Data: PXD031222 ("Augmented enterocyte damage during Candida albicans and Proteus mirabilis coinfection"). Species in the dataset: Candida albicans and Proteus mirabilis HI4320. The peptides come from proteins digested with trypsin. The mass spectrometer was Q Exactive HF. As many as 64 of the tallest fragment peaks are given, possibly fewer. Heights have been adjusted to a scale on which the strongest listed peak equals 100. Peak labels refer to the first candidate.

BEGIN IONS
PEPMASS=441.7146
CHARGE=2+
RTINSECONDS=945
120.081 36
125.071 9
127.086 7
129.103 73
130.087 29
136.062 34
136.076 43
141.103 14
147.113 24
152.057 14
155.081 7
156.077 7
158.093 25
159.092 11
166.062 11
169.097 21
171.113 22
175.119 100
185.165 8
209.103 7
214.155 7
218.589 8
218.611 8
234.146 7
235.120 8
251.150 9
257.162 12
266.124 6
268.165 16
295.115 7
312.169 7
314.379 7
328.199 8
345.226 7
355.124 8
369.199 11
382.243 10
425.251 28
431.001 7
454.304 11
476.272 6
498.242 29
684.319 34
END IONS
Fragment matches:
- y1 +R, 175.119
- y3 +GH, 369.199
- y4 +E, 498.242
- y5 +W, 684.319
- y1-17, 158.093
- a2, 171.113
- Imm-W, 159.092
Sequence: TPWEGHR
Match confidence: fairly confident
Modified residues: none
Formula: C39H55N13O11
Precursor mass error: +0.3 ppm
Matched intensity: 30%
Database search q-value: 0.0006
Protein match: Translocation and assembly module subunit TamA (PMI3390, B4F291)
Protein positions: 441-447
Residues whose order the peaks leave open: T1-P2, G5-H6